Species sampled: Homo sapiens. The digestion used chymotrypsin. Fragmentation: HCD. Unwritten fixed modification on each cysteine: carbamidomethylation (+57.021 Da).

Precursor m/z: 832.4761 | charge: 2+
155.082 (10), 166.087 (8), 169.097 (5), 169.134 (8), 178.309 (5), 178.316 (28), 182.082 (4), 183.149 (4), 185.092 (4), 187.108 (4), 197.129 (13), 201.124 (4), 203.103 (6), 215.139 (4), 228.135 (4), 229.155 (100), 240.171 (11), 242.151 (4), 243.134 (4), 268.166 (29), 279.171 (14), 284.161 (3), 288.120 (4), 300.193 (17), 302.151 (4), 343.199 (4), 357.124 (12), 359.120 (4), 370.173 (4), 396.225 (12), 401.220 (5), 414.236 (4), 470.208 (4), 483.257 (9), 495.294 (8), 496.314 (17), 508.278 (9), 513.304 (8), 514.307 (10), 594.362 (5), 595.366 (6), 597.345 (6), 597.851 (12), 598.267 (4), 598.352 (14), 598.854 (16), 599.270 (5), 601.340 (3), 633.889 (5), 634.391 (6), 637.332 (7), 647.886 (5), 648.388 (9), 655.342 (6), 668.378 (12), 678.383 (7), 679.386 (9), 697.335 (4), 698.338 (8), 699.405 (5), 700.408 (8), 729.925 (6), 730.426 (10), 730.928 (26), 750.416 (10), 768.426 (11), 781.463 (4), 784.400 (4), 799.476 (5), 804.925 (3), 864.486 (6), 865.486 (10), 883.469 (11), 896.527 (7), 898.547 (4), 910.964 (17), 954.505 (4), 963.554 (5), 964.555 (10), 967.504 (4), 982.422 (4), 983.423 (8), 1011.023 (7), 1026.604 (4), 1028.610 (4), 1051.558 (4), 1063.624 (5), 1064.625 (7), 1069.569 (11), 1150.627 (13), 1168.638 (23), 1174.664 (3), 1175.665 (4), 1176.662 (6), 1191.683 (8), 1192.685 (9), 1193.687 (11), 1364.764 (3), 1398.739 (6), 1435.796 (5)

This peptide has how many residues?
Residue count: 17.

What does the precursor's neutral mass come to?
From (m/z − 1.00728) × 2 we get 1662.938 Da.

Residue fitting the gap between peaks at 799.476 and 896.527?
Observed difference: 97.051. Matching residue: proline (P). Residue mass: 97.053.

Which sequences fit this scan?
{"LTAPGSQLPGFVPVAPI": "99%"}

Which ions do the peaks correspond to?
229.155 -> y2; 300.193 -> y3; 496.314 -> y5; 799.476 -> y8; 896.527 -> y9; 215.139 -> b2; 655.342 -> b7; 768.426 -> b8; 865.486 -> b9; 1069.569 -> b11; 1168.638 -> b12; 1364.764 -> b14; 1435.796 -> b15; 197.129 -> b2-18; 268.166 -> b3-18; 637.332 -> b7-18; 750.416 -> b8-18; 1051.558 -> b11-18; 1150.627 -> b12-18; 302.151 -> int(PGF); 370.173 -> int(PGSQ); 396.225 -> int(QLPG); 401.220 -> int(PGFV); 483.257 -> int(PGSQL); 597.345 -> int(PGFVPV)

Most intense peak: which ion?
For m/z 229.155, the assignment is y2: the last 2 residues (PI), charge 1+.

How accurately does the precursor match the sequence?
The error is +1.9 ppm, given a calculated m/z of 832.4745.

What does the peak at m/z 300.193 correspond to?
Ion: y3. m/z: 300.193. Corresponds to the last 3 residues (API), charge 1+.

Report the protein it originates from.
Putative protein-lysine deacylase ABHD14B (ABHD14B, Q96IU4), residues 121 to 137.